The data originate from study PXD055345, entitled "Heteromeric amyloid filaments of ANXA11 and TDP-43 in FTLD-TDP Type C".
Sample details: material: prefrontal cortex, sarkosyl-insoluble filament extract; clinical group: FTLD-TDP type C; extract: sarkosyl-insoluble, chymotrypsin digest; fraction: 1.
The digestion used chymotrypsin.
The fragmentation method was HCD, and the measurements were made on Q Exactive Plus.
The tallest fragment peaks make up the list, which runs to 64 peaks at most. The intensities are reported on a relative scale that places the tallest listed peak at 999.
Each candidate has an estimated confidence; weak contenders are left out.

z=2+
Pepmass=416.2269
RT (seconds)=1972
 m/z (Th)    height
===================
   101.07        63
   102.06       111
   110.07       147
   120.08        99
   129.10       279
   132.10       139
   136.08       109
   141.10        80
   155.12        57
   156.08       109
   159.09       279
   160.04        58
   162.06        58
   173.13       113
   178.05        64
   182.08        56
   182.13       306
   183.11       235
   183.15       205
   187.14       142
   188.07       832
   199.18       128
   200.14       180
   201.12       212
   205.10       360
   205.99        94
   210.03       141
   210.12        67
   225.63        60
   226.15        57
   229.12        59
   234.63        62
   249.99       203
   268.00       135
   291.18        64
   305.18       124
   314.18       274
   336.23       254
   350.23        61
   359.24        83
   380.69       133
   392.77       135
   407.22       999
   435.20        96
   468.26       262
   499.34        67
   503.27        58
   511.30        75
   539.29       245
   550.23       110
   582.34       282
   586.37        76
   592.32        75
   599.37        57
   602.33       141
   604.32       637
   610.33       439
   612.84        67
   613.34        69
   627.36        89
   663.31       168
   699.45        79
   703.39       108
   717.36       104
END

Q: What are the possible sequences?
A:
#1 QVTRAAW [98%]

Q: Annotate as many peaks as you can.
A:
a1: 101.07
immonium W: 159.09
a2: 200.14
y1: 205.10
b2-H2O: 210.12
b4-NH3^2+: 234.63
b6-H2O^2+: 305.18
b6^2+: 314.18
prec-H2O^2+: 407.22
b4-NH3: 468.26
y4: 503.27
b5-NH3: 539.29
y5: 604.32
b6-NH3: 610.33
b6: 627.36
y6: 703.39

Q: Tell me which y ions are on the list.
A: y1, y4, y5 and y6.

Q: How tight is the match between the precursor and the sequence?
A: By calculation the m/z is 416.2272, which means an error of -0.8 ppm.

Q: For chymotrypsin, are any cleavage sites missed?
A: Zero.

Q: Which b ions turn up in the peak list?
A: b6.